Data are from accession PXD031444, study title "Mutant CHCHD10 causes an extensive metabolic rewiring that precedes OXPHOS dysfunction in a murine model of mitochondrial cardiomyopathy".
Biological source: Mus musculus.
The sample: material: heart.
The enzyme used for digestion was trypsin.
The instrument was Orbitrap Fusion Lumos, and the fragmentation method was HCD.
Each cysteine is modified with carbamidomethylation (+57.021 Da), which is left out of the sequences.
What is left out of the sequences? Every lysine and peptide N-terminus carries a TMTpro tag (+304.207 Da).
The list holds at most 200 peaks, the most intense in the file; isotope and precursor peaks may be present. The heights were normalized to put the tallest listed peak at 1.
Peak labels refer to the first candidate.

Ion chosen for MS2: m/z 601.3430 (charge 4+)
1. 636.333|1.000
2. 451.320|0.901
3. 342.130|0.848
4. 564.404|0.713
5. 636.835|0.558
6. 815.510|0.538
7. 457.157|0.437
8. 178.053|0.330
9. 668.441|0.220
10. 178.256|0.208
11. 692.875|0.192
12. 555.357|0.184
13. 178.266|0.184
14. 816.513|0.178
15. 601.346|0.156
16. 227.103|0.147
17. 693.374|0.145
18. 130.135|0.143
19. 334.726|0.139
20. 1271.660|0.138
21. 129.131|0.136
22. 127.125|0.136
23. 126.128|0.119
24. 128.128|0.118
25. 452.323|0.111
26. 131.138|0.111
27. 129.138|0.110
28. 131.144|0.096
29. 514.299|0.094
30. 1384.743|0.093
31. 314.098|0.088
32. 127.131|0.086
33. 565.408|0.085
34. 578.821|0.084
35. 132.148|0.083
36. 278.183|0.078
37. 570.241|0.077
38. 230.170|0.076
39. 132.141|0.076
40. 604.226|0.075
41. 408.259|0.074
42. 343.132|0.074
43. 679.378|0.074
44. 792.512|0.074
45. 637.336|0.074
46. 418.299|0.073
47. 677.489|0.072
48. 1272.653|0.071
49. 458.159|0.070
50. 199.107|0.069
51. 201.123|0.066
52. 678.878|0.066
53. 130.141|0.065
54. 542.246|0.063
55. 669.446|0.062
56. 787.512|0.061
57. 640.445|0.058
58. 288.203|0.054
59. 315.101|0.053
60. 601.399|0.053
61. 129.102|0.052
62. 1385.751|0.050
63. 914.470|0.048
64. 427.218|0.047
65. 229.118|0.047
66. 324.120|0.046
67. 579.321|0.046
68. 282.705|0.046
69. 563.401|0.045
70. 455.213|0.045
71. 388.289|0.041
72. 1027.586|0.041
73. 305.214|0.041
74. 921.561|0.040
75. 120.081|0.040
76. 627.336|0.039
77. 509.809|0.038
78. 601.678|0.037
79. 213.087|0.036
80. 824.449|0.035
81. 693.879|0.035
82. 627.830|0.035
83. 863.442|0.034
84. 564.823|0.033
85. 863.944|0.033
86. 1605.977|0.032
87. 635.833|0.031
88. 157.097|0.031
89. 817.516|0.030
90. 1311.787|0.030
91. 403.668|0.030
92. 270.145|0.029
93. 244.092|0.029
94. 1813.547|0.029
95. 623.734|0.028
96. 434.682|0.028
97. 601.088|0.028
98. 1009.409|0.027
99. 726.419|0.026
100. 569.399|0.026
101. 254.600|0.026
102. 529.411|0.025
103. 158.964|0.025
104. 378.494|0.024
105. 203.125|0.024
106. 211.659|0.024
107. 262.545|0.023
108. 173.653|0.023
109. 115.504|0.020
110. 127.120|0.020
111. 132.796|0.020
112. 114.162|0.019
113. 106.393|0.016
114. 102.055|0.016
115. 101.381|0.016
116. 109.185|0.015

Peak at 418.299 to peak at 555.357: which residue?
Observed difference: 137.058. Matching residue: histidine (H). Residue mass: 137.059.

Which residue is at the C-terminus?
Lysine, i.e. K.

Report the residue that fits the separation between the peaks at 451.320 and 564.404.
The difference is 113.084, which corresponds to leucine or isoleucine (L/I), residue mass 113.084.

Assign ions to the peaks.
m/z 636.33: b8++
m/z 451.32: y1
m/z 342.13: internal-PDE
m/z 564.40: y2
m/z 636.84: b8++ M+1
m/z 815.51: b4
m/z 457.16: internal-PDED
m/z 668.44: b3
m/z 692.88: b9++
m/z 555.36: b2
m/z 816.51: b4 M+1
m/z 601.35: precursor++++
m/z 227.10: internal-PE
m/z 693.37: b9++ M+1
m/z 130.14: reporter ion
m/z 334.73: b3++
m/z 1271.66: b8
m/z 129.13: reporter ion
m/z 127.13: reporter ion
m/z 126.13: reporter ion
m/z 128.13: reporter ion
m/z 452.32: y1 M+1
m/z 131.14: reporter ion
m/z 129.14: reporter ion
m/z 131.14: reporter ion
m/z 514.30: b6++
m/z 1384.74: b9
m/z 127.13: reporter ion
m/z 565.41: y2 M+1
m/z 578.82: b7++
m/z 132.15: reporter ion
m/z 278.18: b2++
m/z 570.24: internal-PDEDI
m/z 132.14: reporter ion
m/z 408.26: b4++
m/z 343.13: internal-PDE M+1
m/z 679.38: y9-H2O++
m/z 792.51: y4
m/z 637.34: b8++ M+2
m/z 418.30: b1
m/z 677.49: y3
m/z 1272.65: b8 M+1
m/z 458.16: internal-PDED M+1
m/z 199.11: internal-PE-CO
m/z 201.12: internal-DI-CO
m/z 130.14: reporter ion
m/z 669.45: b3 M+1
m/z 787.51: a4
m/z 640.45: a3
m/z 1385.75: b9 M+1
m/z 229.12: internal-DI
m/z 324.12: internal-PDE-H2O
m/z 579.32: b7++ M+1
m/z 282.71: y2++
m/z 455.21: internal-EDIP
m/z 1027.59: b6
m/z 305.21: cleaved tag
m/z 921.56: y5
m/z 120.08: immonium F
m/z 509.81: y6++
m/z 213.09: internal-PD
m/z 693.88: b9++ M+2
m/z 863.44: b12++
m/z 863.94: b12++ M+1
m/z 817.52: b4 M+2
m/z 127.12: reporter ion
m/z 102.06: immonium E

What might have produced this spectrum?
LHLFPDEDIPEDILK
ID confidence: 0.99

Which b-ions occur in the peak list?
b1, b2, b3, b4, b6, b7, b8, b9 and b12.

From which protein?
Large ribosomal subunit protein uL13m (Mrpl13, Q9D1P0), residues 125 to 139.

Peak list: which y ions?
y1, y2, y3, y4, y5 and y6.

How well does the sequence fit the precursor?
The computed m/z is 601.3420; the error is therefore +1.6 ppm.